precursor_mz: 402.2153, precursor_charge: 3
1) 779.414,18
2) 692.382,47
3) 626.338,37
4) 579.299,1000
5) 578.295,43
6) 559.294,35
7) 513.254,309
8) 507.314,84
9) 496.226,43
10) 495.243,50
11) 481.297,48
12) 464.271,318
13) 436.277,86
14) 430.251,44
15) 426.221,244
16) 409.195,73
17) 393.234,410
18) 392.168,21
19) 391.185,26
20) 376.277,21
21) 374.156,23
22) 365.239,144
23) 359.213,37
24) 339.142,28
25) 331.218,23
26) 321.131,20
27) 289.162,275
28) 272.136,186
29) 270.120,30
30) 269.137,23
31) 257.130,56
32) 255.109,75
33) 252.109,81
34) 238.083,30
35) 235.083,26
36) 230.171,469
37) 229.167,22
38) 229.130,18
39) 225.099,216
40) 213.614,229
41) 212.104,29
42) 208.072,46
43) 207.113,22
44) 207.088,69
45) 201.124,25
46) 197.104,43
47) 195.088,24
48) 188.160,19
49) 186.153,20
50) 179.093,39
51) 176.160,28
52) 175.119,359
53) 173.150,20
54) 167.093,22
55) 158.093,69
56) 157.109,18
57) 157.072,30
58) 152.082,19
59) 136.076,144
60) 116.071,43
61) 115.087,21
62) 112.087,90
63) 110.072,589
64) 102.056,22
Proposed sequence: [TMT6plex]-YADLSHNR
Assignment confidence: confident, 99%
Mods: a TMT 6/10/11-plex tag on the N-terminus
Chemical formula: C49[13C]4H82N15[15N]O16
Error: +3.4 ppm
Share of listed intensity explained: 85%
Bonds covered: 7 of 7
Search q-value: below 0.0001
Protein: Arginine--tRNA ligase, cytoplasmic (Rars1, Q9D0I9)
Identified fragments:
  175.119 y_1
  289.162 y_2
  426.221 y_3
  213.614 y_3(2+)
  513.254 y_4
  257.130 y_4(2+)
  626.338 y_5
  393.234 b_1
  464.271 b_2
  579.299 b_3
  692.382 b_4
  779.414 b_5
  157.109 y_1-18
  158.093 y_1-17
  272.136 y_2-17
  409.195 y_3-17
  495.243 y_4-18
  496.226 y_4-17
  365.239 a_1
  436.277 a_2
  197.104 int SH-28
  201.124 int LS
  207.088 int SH-18
  225.099 int SH
  252.109 int HN
  321.131 int SHN-18
  339.142 int SHN
  110.072 immonium H
  112.087 immonium R-17
  136.076 immonium Y
  230.171 intact tag

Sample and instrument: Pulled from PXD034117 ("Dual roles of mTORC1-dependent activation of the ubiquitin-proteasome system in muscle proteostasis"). The sample was prepared from Mus musculus. Sample conditions: material: skeletal muscle. Protein cleavage by trypsin. Which instrument? Q Exactive HF.